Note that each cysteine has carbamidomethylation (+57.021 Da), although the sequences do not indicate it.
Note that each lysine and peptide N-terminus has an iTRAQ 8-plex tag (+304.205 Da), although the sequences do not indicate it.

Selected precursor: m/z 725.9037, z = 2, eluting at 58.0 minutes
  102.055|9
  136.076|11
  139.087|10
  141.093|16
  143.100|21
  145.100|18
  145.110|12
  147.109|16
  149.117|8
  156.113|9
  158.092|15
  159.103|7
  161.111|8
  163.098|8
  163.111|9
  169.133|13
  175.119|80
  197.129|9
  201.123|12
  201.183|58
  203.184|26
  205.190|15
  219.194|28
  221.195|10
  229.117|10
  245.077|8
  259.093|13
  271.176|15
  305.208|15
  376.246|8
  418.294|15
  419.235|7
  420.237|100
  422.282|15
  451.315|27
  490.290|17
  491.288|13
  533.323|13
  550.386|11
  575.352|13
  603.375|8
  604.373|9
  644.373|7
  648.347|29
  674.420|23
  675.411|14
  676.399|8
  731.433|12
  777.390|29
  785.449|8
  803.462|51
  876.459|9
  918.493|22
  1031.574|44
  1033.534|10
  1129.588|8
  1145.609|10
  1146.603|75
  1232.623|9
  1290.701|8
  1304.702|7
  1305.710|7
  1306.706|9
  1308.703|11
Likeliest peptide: DIDEVSSLLR
Confidence: 0.99
Mods: only the fixed ones
Elemental formula: C55[13C]7H107N16[15N]O22
Calculated mass: 1449.7982 Da
Precursor mass error: -3.7 ppm
Bond coverage: 6 of 9
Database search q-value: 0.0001
Organism: Homo sapiens
Order not fixed by the main ion series: S6-L9
Annotation: Imm-E 102.055; y1-NH3+ 158.092; y1+ 175.119; y2-NH3+ 271.176; b1+ 420.237; b2+ 533.323; y5+ 575.352; b3+ 648.347; y6+ 674.420; b4+ 777.390; y7-H2O+ 785.449; y7+ 803.462; b5+ 876.459; y8+ 918.493; y9+ 1031.574; b8-H2O+ 1145.609

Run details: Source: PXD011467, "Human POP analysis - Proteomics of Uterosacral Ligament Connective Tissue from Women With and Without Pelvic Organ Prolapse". Sample organism: Homo sapiens. Peptides were generated by digestion with trypsin. These spectra were measured on Q Exactive.